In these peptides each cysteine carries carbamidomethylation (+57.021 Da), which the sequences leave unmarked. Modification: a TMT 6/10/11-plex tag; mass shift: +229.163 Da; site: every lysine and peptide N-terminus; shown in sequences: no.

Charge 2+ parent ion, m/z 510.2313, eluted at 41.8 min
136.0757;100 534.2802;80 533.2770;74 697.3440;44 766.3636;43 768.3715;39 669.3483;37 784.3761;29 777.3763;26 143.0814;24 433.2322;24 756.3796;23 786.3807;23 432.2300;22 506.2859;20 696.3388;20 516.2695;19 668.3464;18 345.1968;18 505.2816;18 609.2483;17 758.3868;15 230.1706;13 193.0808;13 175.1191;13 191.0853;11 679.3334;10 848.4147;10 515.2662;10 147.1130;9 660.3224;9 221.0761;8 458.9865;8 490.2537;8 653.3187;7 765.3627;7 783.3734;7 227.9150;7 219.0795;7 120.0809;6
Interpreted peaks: 345.20 (b1); 432.23 (b2); 533.28 (b3); 696.34 (b4); 783.37 (b5); 219.08 (y2-H2O); 515.27 (b3-H2O); 765.36 (b5-H2O); 505.28 (a3); 668.35 (a4); 136.08 (imm Y); 230.17 (intact tag)
First choice: DSTYSMS, 95%
PTMs: only the fixed ones
Share of listed intensity explained: 35%
Backbone bonds with an ion: 5 of 6
Observed mass: 1018.448 Da
Cleavage: one end was not made by the enzyme
Order not shown by the fragments: M6-S7

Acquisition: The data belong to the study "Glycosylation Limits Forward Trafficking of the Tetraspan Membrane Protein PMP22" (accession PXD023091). Species sampled: Homo sapiens. The study asks how N-glycosylation and ER quality control factors limit plasma membrane trafficking of PMP22 and its Charcot-Marie-Tooth disease variants. Myc-tagged wild type, glycosylation-deficient N41Q and unstable L16P PMP22 were expressed in HEK293 cells and co-immunoprecipitated with anti-myc beads; interacting proteins were quantified by TMT 6-plex against mock (untagged) controls. Conditions of this sample: strain: HEK293; material: cell lysate; treatment: anti-myc co-immunoprecipitation (PMP22 bait); extract: anti-myc immunoprecipitate; method: TMT 6-plex, MudPIT LC-MS/MS. The proteins were cleaved with trypsin. The experiment used HCD for fragmentation.